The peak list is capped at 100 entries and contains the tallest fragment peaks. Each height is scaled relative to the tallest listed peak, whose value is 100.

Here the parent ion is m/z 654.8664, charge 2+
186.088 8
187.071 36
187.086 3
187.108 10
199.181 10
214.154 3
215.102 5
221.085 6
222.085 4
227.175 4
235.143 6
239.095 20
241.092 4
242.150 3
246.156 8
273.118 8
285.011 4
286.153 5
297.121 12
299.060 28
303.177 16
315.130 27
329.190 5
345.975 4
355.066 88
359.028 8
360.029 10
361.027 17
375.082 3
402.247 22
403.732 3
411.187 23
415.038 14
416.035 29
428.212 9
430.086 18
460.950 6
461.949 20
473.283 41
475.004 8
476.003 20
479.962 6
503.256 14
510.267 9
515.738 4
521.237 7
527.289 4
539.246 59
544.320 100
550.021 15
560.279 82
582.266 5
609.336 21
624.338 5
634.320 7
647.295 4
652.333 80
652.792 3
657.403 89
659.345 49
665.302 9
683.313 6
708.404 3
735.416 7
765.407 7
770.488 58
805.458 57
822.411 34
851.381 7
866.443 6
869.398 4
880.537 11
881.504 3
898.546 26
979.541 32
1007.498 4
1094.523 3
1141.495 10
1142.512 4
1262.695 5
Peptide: [-17.0265]-QIGEQLLAAVQR - 99%
Mods: cyclisation to pyroglutamate on the N-terminus
Monoisotopic mass: 1307.7197 Da
Precursor mass error: -1.1 ppm
Annotation: 303.177 = y2+ | 402.247 = y3+ | 473.283 = y4+ | 544.320 = y5+ | 657.403 = y6+ | 770.488 = y7+ | 898.546 = y8+ | 411.187 = b4+ | 539.246 = b5+ | 652.333 = b6+ | 765.407 = b7+ | 286.153 = y2-NH3+ | 527.289 = y5-NH3+ | 521.237 = b5-H2O+ | 634.320 = b6-H2O+ | 624.338 = a6+ | 242.150 = internal AAV | 297.121 = internal GEQ-H2O | 315.130 = internal GEQ | 428.212 = internal IGEQ

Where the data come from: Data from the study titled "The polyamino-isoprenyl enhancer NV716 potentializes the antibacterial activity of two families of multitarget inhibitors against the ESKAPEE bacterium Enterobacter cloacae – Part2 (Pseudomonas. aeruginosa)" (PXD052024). Source species: Pseudomonas aeruginosa BWHPSA046. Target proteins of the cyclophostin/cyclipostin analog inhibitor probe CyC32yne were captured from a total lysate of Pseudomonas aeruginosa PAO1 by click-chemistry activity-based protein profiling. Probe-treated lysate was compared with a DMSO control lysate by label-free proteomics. Sample conditions: strain: PAO1; material: total cell lysate; extract: streptavidin enrichment of desthiobiotin-clicked proteins. Protease for the digest: trypsin. These spectra were measured on Q Exactive Plus. The software merged each recognised isotope cluster into one peak at charge 1.